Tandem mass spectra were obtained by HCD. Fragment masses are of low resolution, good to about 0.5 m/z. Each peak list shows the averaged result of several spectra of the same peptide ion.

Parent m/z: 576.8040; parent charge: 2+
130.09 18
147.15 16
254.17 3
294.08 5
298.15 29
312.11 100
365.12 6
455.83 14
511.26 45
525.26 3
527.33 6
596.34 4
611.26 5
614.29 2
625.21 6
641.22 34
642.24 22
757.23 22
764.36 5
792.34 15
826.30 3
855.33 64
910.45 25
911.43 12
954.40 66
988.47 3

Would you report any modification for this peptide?
No reportable modification.

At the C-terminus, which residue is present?
Arginine [R].

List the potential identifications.
* VVVVDVDDHR | 99%

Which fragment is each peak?
y2-H2O: 294.08
b3: 298.15
y2: 312.11
y4-NH3: 525.26
y9++: 527.33
b6: 611.26
y5: 641.22
y7: 855.33
y8: 954.40